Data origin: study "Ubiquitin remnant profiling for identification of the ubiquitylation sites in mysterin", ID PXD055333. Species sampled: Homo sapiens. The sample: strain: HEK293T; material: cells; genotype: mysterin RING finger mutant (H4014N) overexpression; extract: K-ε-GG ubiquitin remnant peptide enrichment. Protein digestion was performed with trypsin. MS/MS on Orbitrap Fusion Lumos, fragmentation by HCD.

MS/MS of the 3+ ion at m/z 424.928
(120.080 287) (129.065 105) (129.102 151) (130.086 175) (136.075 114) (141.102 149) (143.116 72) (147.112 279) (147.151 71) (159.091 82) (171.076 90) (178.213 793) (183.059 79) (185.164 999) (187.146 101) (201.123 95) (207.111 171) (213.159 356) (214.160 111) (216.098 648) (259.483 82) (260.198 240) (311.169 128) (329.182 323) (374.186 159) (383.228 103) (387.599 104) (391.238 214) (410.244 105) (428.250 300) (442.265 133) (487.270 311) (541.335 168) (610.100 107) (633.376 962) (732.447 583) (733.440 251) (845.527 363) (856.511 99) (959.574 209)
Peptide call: VITNLVK[+114.0429]MLK
Confidence: near certain, 99%
Runners-up: none close
Formula: C57H105N15O15S | Theoretical neutral mass: 1271.7635 Da | Organism: Homo sapiens | Measured neutral mass: 1271.762 Da | Residues the ladder does not order: V1-I2
Ions assigned: y1-H2O (129.102); y1-NH3 (130.086); y1 (147.112); a2 (185.164); b2 (213.159); internal TN (216.098); y2 (260.198); internal ITN-H2O (311.169); internal ITN (329.182); internal K[+114.0429]M (374.186); y3 (391.238); b4-H2O (410.244); b4 (428.250); internal ITNL (442.265); internal K[+114.0429]ML (487.270); b5 (541.335); y4 (633.376); y5 (732.447); y6 (845.527); y7 (959.574)